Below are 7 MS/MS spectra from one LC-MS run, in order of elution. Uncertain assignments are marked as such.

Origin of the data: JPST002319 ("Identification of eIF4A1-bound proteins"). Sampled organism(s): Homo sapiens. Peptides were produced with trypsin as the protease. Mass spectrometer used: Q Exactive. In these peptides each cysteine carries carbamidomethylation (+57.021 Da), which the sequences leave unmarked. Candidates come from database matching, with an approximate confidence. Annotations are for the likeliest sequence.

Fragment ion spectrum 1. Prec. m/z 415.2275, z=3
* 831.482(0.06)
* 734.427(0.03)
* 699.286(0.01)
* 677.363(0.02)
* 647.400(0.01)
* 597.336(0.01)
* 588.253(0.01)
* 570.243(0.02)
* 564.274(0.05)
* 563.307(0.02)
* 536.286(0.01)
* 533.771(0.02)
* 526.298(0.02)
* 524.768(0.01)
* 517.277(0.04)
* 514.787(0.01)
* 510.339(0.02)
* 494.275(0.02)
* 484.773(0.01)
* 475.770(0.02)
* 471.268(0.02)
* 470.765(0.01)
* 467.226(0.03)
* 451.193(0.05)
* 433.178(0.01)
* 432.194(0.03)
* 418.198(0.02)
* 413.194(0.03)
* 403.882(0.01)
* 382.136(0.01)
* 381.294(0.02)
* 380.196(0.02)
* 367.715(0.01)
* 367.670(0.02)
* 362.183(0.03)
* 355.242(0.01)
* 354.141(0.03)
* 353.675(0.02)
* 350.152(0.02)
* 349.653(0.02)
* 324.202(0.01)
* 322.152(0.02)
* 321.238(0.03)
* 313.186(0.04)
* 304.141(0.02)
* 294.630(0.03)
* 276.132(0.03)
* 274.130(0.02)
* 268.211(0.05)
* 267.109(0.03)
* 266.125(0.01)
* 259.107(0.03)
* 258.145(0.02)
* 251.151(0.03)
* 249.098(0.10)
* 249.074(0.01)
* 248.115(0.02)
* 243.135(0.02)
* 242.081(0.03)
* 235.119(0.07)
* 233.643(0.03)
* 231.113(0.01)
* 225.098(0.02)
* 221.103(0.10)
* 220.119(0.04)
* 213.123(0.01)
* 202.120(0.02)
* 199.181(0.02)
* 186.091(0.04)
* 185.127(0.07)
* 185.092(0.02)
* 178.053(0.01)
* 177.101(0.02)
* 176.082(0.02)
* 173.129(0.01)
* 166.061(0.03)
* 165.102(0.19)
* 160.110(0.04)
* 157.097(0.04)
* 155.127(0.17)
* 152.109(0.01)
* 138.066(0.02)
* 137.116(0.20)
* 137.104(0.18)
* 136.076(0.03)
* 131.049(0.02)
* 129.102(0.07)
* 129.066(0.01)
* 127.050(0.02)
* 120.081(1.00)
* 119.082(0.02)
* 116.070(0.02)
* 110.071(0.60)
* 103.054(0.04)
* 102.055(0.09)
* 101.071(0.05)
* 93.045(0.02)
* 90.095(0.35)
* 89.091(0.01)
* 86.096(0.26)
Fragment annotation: 155.127: y1 +K[Label:13C(6)15N(2)]; 268.211: y2 +L; 381.294: y3 +L; 510.339: y4 +E; 647.400: y5 +H; 324.202: y5(2+); 734.427: y6 +S; 367.715: y6(2+); 831.482: y7 +P; 484.773: y8(2+) +H; 276.132: b2 +FQ; 413.194: b3 +H; 367.670: b6(2+) +PSH; 432.194: b7(2+) +E; 137.116: y1-H2O; 475.770: y8-H2O(2+); 259.107: b2-NH3; 157.097: PS-CO internal; 185.092: PS internal; 225.098: SH internal; 235.119: HP internal; 243.135: EL internal; 249.098: HE-H2O internal; 266.125: QH internal; 267.109: HE internal; 304.141: HPS-H2O internal; 322.152: HPS internal; 354.141: SHE internal; 362.183: HEL-H2O internal; 380.196: HEL internal; 451.193: PSHE internal; 467.226: SHEL internal; 564.274: PSHEL internal; 677.363: PSHELL internal; 86.096: imm L/I; 101.071: imm Q; 102.055: imm E; 110.071: imm H; 120.081: imm F
Shortlist: {"FQHPSHELLK[Label:13C(6)15N(2)]": "probable"}
Theoretical neutral mass: 1242.6601 Da
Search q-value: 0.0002
Order not shown by the fragments: F1-Q2

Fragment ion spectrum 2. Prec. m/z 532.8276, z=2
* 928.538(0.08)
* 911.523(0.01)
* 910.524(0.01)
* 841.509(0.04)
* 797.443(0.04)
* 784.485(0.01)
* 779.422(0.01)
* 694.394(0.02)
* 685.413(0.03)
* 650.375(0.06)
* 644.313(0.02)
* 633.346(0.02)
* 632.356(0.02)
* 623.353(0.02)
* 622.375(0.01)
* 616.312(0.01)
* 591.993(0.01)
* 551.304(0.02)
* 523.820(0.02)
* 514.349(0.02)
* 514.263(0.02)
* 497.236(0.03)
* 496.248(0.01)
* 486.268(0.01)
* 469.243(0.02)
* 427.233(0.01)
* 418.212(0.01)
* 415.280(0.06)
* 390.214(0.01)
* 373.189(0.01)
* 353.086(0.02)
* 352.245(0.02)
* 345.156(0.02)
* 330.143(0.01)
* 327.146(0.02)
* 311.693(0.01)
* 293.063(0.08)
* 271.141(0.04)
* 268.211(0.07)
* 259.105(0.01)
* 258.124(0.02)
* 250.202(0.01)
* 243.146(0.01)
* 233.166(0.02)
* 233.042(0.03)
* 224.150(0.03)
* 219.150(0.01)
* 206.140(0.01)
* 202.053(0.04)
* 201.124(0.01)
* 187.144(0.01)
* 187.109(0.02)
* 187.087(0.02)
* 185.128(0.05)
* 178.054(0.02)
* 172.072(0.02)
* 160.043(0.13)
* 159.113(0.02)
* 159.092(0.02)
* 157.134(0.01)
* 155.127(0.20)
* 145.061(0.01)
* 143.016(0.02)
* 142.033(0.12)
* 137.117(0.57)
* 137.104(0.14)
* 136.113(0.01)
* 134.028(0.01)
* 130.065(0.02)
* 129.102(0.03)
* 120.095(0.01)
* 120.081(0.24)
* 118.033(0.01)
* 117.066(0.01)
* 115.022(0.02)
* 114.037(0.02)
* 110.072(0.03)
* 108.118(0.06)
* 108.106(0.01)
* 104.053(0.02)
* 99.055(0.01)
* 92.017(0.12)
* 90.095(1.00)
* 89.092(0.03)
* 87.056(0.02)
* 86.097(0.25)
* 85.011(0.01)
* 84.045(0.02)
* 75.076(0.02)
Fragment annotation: 155.127: y1 +K[Label:13C(6)15N(2)]; 268.211: y2 +I; 415.280: y3 +F; 514.349: y4 +V; 685.413: y6 +GN; 784.485: y7 +V; 841.509: y8 +G; 928.538: y9 +S; 224.150: b2 +K[Label:13C(6)15N(2)]S; 551.304: b6; 650.375: b7 +V; 797.443: b8 +F; 910.524: b9 +I; 137.117: y1-H2O; 250.202: y2-H2O; 911.523: y9-NH3; 206.140: b2-H2O; 632.356: b7-H2O; 633.346: b7-NH3; 779.422: b8-H2O; 390.214: b8-H2O(2+); 622.375: a7; 523.820: prec-H2O(2+); 271.141: VGN internal; 418.212: GNVF internal; 86.097: imm L/I; 87.056: imm N; 120.081: imm F
Shortlist: {"K[Label:13C(6)15N(2)]SGVGNVFIK[Label:13C(6)15N(2)]": "confident"}
Theoretical neutral mass: 1063.6361 Da
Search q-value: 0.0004
Order not shown by the fragments: G5-N6

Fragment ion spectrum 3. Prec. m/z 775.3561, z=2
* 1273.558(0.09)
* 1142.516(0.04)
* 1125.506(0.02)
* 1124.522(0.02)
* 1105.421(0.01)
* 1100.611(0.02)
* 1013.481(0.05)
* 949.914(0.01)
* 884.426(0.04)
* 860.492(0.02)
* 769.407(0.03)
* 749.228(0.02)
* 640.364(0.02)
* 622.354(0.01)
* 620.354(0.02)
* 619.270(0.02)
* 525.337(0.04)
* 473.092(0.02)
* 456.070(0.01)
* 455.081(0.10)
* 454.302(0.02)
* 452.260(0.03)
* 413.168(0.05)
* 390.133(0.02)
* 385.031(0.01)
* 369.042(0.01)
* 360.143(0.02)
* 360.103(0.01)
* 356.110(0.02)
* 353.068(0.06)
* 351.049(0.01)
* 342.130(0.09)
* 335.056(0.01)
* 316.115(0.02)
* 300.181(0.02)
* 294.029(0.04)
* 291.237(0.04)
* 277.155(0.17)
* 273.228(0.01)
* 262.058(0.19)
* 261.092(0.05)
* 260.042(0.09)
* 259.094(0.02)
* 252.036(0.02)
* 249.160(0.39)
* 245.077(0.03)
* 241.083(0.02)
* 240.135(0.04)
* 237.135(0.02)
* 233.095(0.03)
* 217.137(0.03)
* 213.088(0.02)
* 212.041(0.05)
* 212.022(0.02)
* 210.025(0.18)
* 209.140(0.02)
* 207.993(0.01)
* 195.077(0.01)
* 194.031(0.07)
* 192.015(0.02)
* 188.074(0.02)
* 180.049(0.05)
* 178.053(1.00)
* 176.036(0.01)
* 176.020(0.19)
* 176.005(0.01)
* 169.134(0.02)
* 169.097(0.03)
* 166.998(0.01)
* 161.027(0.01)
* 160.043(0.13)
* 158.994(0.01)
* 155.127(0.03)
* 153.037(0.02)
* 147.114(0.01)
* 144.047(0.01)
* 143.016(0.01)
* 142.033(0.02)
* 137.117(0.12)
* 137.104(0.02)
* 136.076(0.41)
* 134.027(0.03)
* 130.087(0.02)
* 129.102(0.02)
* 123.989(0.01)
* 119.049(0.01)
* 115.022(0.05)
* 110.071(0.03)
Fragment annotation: 155.127: y1 +K[Label:13C(6)15N(2)]; 291.237: y2 +K[Label:13C(6)15N(2)]; 454.302: y3 +Y; 525.337: y4 +A; 640.364: y5 +D; 769.407: y6 +E; 884.426: y7 +D; 1013.481: y8 +E; 1142.516: y9 +E; 1273.558: y10 +M; 277.155: b2 +YL; 137.117: y1-H2O; 273.228: y2-H2O; 622.354: y5-H2O; 249.160: a2; 316.115: EDA internal; 360.103: DED internal; 390.133: MEE internal; 136.076: imm Y
Shortlist: {"YLMEEDEDAYK[Label:13C(6)15N(2)]K[Label:13C(6)15N(2)]": "confident"}
Theoretical neutral mass: 1548.6989 Da
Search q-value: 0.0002
Order not shown by the fragments: Y1-L2

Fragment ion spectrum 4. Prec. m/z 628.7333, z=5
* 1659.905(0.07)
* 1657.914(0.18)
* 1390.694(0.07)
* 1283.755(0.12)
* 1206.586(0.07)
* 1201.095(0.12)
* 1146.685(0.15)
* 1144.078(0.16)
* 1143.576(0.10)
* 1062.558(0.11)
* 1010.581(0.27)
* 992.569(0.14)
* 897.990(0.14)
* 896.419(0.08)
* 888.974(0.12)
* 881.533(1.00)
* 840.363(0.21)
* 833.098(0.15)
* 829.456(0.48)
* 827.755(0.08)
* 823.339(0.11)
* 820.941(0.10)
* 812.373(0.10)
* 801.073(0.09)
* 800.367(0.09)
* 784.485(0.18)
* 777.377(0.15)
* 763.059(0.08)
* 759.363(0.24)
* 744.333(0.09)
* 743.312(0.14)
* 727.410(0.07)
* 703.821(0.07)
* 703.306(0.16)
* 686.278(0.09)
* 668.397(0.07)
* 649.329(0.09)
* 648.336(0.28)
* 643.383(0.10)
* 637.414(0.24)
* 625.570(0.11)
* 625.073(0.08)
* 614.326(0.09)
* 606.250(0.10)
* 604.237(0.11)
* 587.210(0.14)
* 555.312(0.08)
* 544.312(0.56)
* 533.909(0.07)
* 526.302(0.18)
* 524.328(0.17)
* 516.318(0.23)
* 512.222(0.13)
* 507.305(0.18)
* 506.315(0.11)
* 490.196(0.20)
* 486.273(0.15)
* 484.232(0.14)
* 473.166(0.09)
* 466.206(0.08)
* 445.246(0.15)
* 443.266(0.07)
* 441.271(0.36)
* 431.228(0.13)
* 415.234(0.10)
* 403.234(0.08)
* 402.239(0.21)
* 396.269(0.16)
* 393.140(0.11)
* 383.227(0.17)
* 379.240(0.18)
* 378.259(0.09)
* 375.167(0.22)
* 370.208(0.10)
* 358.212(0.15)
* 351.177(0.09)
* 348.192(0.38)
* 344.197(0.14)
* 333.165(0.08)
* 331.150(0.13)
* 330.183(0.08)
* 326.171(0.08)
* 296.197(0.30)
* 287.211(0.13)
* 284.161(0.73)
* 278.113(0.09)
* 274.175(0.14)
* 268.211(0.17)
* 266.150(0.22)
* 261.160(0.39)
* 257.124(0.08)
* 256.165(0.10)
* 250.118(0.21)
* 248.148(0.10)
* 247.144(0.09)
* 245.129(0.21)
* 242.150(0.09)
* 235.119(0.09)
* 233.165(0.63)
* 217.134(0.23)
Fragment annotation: 268.211: y2 +LK[Label:13C(6)15N(2)]; 396.269: y3 +Q; 524.328: y4 +Q; 637.414: y5 +L; 784.485: y6 +F; 881.533: y7 +P; 441.271: y7(2+); 1010.581: y8 +E; 1146.685: y9 +K[Label:13C(6)15N(2)]; 1283.755: y10 +H; 1657.914: y13 +PNY; 829.456: y13(2+); 897.990: y14(2+) +H; 1143.576: y18(2+); 833.098: y20(3+) +PN; 261.160: b2 +FL; 348.192: b3 +S; 445.246: b4 +P; 544.312: b5 +V; 643.383: b6 +V; 378.259: y3-H2O; 379.240: y3-NH3; 506.315: y4-H2O; 507.305: y4-NH3; 992.569: y8-H2O; 820.941: y13-NH3(2+); 888.974: y14-H2O(2+); 330.183: b3-H2O; 526.302: b5-H2O; 233.165: a2; 516.318: a5; 217.134: PF-CO internal; 235.119: HP internal; 242.150: LQ internal; 245.129: PF internal; 250.118: NY-CO internal; 257.124: QQ internal; 266.150: SPV-H2O internal; 274.175: HK[Label:13C(6)15N(2)] internal; 278.113: NY internal; 284.161: SPV internal; 296.197: PVV internal; 351.177: NVH internal; 358.212: PFL internal; 370.208: LQQ internal; 375.167: PNY internal; 383.227: SPVV internal; 393.140: NYD internal; 466.206: DNVH internal; 486.273: PFLQ internal; 490.196: PNYD internal; 512.222: HPNY internal; 604.237: PNYDN internal; 648.336: PNYHK[Label:13C(6)15N(2)] internal; 703.306: PNYDNV internal; 727.410: PFLQQL internal; 777.377: PNYHK[Label:13C(6)15N(2)]E internal; 1144.078: y18(2+) 13C
Shortlist: {"FLSPVVPNYDNVHPNYHK[Label:13C(6)15N(2)]EPFLQQLK[Label:13C(6)15N(2)]": "confident"}
Theoretical neutral mass: 3138.6262 Da
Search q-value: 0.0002
Order not shown by the fragments: F1-L2, P7-N8, Y9-V12, P14-Y16, L25-K26

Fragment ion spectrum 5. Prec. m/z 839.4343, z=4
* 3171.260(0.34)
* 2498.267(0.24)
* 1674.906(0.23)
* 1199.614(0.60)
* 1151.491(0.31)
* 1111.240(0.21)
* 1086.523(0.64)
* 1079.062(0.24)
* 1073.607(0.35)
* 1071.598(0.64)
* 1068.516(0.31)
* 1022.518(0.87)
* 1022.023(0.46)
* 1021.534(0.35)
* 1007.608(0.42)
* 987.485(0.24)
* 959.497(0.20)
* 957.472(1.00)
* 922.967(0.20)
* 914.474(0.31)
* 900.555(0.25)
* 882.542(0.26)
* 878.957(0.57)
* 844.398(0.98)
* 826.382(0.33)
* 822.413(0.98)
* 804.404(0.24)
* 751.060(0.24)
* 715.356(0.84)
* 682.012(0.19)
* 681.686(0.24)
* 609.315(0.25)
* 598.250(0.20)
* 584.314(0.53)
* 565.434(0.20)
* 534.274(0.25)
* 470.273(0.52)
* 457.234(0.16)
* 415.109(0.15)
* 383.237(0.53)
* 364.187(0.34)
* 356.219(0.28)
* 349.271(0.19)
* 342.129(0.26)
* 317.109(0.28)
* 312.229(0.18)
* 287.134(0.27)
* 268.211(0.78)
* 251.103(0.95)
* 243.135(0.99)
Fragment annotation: 268.211: y2 +LK[Label:13C(6)15N(2)]; 383.237: y3 +D; 470.273: y4 +S; 584.314: y5 +N; 715.356: y6 +M; 844.398: y7 +E; 957.472: y8 +L; 1086.523: y9 +E; 1199.614: y10 +L; 349.271: b3 +IVK[Label:13C(6)15N(2)]; 882.542: b8; 822.413: b15(2+); 878.957: b16(2+) +I; 1022.023: b19(2+) +SQA; 681.686: b19(3+); 826.382: y7-H2O; 1068.516: y9-H2O; 243.135: LE internal; 287.134: SQA internal; 317.109: NSD internal; 342.129: PDE internal; 356.219: LLE internal; 534.274: PNGEK[Label:13C(6)15N(2)] internal; 1022.518: b19(2+) 13C
Shortlist: {"IVK[Label:13C(6)15N(2)]PNGEK[Label:13C(6)15N(2)]PDEFESGISQALLELEMNSDLK[Label:13C(6)15N(2)]": "probable"}
Theoretical neutral mass: 3353.7127 Da
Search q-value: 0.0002
Order not shown by the fragments: I1-K3, P4-K8, P9-G15, S17-A19, L29-K30

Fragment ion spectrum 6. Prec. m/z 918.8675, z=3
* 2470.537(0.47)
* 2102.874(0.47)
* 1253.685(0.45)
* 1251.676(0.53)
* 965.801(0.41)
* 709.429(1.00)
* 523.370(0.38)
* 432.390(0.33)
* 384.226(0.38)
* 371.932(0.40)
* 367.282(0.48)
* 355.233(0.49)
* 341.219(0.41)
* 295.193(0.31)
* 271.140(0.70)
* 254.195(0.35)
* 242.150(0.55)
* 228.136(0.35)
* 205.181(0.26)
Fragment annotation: 254.195: y2 +VK[Label:13C(6)15N(2)]; 367.282: y3 +I; 523.370: y5 +GV; 709.429: y7 +GE; 271.140: b3 +AAQ; 384.226: b4 +I; 341.219: LVQ internal; 355.233: LLQ internal
Shortlist: {"AAQIELLQLLVQIAAENNLGEGVIVK[Label:13C(6)15N(2)]": "possible"}

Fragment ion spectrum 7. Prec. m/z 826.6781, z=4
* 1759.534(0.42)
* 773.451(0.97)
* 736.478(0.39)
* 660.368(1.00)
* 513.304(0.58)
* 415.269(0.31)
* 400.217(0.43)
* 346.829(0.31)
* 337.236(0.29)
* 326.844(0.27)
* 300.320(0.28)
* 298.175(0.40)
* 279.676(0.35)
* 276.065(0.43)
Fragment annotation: 400.217: y3 +NTR[Label:13C(6)15N(4)]; 513.304: y4 +I; 660.368: y5 +F; 773.451: y6 +I; 276.065: CD internal
Shortlist: {"EEWK[Label:13C(6)15N(2)]LDTLCDLYETLTITQAVIFINTR[Label:13C(6)15N(4)]": "unlikely", "EEWK[Label:13C(6)15N(2)]LDTLCDLYETLTITQAVIFLNTR[Label:13C(6)15N(4)]": "unlikely"}